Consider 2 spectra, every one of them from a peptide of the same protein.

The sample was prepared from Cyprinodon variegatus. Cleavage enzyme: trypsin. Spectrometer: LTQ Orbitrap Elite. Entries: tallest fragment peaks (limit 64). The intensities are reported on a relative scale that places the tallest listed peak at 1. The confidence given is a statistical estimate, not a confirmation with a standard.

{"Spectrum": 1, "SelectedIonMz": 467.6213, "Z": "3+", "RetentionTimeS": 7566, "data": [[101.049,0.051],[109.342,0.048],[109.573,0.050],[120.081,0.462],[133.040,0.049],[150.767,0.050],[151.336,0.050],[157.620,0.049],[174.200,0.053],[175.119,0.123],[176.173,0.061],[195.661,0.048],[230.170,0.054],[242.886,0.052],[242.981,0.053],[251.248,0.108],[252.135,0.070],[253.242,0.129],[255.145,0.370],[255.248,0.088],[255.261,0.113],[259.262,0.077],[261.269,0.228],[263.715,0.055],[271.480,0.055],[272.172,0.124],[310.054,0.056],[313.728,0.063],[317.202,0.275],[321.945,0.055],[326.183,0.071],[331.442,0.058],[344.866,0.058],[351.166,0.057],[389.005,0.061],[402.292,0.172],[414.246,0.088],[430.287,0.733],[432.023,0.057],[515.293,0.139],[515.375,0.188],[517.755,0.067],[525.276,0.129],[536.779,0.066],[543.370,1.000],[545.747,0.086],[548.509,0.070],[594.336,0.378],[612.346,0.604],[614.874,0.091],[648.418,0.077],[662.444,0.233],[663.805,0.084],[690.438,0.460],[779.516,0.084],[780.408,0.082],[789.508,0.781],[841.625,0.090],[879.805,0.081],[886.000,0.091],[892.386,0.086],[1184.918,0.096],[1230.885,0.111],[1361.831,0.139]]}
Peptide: [TMT6plex]-SILFVPTAAPR
P(correct): 0.99
What each peak is:
m/z 120.081: imm. F
m/z 175.119: y1
m/z 230.170: whole tag
m/z 255.145: y2-NH3
m/z 272.172: y2
m/z 317.202: b1
m/z 326.183: y3-NH3
m/z 402.292: a2
m/z 414.246: y4
m/z 430.287: b2
m/z 515.293: y5
m/z 515.375: a3
m/z 543.370: b3
m/z 594.336: y6-H2O
m/z 612.346: y6
m/z 662.444: a4
m/z 690.438: b4
m/z 789.508: b5

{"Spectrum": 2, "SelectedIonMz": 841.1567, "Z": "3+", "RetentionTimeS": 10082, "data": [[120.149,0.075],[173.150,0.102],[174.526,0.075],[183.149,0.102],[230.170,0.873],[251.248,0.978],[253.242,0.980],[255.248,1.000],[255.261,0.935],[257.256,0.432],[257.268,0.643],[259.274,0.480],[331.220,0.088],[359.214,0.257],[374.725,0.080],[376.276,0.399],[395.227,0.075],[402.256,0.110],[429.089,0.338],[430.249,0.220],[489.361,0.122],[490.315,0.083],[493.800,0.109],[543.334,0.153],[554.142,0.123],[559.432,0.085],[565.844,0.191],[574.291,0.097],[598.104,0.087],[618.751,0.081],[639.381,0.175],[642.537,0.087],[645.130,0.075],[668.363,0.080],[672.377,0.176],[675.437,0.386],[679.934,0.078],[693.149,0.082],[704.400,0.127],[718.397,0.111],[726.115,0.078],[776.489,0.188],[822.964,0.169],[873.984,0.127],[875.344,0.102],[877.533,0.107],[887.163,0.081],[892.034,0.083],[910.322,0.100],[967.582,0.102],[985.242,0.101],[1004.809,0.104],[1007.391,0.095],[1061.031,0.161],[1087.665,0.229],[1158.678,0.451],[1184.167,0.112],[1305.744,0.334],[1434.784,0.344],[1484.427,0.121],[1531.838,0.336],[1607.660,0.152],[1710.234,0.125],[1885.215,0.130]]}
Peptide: [TMT6plex]-EALEK[TMT6plex]EFEPLTTWLK[TMT6plex]
P(correct): 0.99
What each peak is:
m/z 230.170: whole tag
m/z 331.220: a1
m/z 359.214: b1
m/z 376.276: y1
m/z 402.256: a2
m/z 430.249: b2
m/z 489.361: y2
m/z 543.334: b3
m/z 672.377: b4
m/z 675.437: y3
m/z 776.489: y4
m/z 822.964: b10²⁺
m/z 877.533: y5
m/z 1087.665: y7
m/z 1158.678: b6
m/z 1305.744: b7
m/z 1434.784: b8
m/z 1531.838: b9

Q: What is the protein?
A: Endoplasmin (A0A3Q2FP25).

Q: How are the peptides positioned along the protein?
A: SILFVPTAAPR (387-397), EALEKEFEPLTTWLK (611-625).

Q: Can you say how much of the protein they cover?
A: In residues: 26 of 796, or 3%.